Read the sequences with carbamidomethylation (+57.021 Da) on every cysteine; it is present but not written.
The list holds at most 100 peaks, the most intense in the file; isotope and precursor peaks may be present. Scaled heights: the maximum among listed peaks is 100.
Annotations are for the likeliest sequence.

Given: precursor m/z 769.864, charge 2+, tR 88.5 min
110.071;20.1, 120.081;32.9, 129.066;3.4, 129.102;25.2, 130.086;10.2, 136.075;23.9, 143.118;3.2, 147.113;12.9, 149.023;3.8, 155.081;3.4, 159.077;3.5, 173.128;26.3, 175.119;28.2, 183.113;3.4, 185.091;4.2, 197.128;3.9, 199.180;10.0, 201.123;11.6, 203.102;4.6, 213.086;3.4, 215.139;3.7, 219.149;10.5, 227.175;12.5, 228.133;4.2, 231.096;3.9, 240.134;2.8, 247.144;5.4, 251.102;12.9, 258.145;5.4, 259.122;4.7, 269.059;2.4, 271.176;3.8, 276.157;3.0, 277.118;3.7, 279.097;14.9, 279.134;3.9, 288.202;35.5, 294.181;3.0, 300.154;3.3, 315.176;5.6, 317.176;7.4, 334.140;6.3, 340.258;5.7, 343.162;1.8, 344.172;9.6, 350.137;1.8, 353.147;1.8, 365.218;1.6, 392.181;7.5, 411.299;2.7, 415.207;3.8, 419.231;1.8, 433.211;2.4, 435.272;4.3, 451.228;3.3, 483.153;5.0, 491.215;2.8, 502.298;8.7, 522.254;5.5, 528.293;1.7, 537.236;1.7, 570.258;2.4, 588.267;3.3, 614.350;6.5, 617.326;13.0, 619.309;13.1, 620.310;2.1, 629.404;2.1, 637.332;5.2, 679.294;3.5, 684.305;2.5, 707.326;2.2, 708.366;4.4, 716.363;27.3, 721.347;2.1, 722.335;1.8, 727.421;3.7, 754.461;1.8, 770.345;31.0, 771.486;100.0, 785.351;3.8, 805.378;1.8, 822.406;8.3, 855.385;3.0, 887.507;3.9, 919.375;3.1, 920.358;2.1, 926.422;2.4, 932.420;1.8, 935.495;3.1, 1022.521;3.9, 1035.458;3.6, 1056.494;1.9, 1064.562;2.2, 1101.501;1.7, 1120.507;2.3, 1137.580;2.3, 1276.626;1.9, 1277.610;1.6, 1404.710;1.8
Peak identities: 288.202 = y2, 120.081 = imm F, 175.119 = y1, 619.309 = y5-H2O, 822.406 = y7, 637.332 = y5, 708.366 = y6, 435.272 = y3, 1022.521 = y9, 271.176 = y2-NH3, 935.495 = y8, 620.310 = y5-H2O 13C, 805.378 = y7-NH3
Peptide: SSNNNSLNASDFLR (almost certain)
Modified residues: none; Calculated monoisotopic mass: 1537.7121 Da; Bond coverage: 8 of 13; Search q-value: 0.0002; Protein match: Neuroblast differentiation-associated protein AHNAK (A0A913KUR9); Species: Schistosoma mansoni; Neutral mass: 1537.713 Da

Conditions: Species of origin: Schistosoma mansoni. Sample details: material: male posterior third (back end); time: adult, 45 days after mouse infection; sex: male. Protein cleavage by trypsin.